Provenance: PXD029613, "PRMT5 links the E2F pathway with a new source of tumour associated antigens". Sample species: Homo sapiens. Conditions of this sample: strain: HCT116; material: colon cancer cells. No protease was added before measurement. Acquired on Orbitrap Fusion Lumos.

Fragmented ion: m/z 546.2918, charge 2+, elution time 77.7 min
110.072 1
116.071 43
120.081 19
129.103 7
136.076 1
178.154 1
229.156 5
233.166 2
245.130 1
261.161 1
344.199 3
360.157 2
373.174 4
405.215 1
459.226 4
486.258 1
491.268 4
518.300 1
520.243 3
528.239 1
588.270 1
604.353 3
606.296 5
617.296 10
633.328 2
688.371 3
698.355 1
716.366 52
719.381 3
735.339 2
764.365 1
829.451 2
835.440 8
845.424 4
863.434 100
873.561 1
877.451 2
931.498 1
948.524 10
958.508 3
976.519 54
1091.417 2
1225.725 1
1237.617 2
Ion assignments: 116.071 is y1, 120.081 is immonium F, 229.156 is y2, 233.166 is int(FI-CO), 245.130 is int(PF), 261.161 is int(FI), 344.199 is int(PFV), 360.157 is int(DPF), 373.174 is b3, 459.226 is int(DPFV), 491.268 is int(PFVF), 604.353 is int(PFVFI), 617.296 is b5, 688.371 is a6, 698.355 is b6-H2O, 716.366 is b6, 835.440 is a7, 845.424 is b7-H2O, 863.434 is b7, 948.524 is a8, 958.508 is b8-H2O, 976.519 is b8
Best candidate: KEDPFVFIP (very strong)
Molecular formula: C54H78N10O14
Monoisotopic mass: 1090.5699 Da
Matched intensity: 88%
Cleavages seen: 5 of 8
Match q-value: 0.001